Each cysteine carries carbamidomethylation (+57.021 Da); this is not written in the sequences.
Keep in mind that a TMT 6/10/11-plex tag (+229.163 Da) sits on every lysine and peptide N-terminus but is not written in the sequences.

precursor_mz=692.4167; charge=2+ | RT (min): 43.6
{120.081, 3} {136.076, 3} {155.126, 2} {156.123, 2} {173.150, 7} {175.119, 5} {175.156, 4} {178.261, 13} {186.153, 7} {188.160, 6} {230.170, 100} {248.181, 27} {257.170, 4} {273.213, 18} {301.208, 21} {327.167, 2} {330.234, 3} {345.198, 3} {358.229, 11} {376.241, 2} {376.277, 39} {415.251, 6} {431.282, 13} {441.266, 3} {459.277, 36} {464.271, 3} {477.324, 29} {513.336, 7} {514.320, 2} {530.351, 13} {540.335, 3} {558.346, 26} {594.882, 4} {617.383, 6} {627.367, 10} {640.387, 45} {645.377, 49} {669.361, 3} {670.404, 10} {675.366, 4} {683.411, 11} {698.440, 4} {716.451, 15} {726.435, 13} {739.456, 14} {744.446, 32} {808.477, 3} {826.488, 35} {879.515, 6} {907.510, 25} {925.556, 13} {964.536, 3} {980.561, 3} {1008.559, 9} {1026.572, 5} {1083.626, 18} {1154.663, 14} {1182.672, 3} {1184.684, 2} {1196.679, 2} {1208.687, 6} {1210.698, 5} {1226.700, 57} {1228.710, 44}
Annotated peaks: 376.277 [y(1)] | 477.324 [y(2)] | 640.387 [y(3)] | 739.456 [y(4)] | 826.488 [y(5)] | 925.556 [y(6)] | 1083.626 [y(8)] | 301.208 [b(1)] | 358.229 [b(2)] | 459.277 [b(3)] | 558.346 [b(4)] | 645.377 [b(5)] | 744.446 [b(6)] | 907.510 [b(7)] | 1008.559 [b(8)] | 808.477 [y(5)-H2O] | 441.266 [b(3)-H2O] | 540.335 [b(4)-H2O] | 627.367 [b(5)-H2O] | 726.435 [b(6)-H2O] | 273.213 [a(1)] | 330.234 [a(2)] | 431.282 [a(3)] | 530.351 [a(4)] | 617.383 [a(5)] | 716.451 [a(6)] | 879.515 [a(7)] | 980.561 [a(8)] | 683.411 [precursor-H2O(2+)] | 136.076 [immonium Y] | 230.170 [whole tag]
Potential peptides:
1. AGTVSVYTK [0.99]
PTMs: only the fixed ones
Formula: C57[13C]8H108N12[15N]2O18
Calculated mass: 1382.8175 Da
Bond coverage: 8 of 8
Protein match: NAD(P) transhydrogenase, mitochondrial (LOC100766566, A0A8C2MVI4)
Neutral mass: 1382.819 Da
Stretches of unproven order: none

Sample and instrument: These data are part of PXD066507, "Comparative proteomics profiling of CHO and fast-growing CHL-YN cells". Origin (species): Cricetulus griseus. Sample conditions: tmt channels: CHO-K1-IgG cells, CHL-YN-IgG cells, lung tissue (triplicates); fraction: 12. Proteolytic enzyme: trypsin. Tandem mass spectra were obtained on Orbitrap Fusion Lumos by means of HCD fragmentation.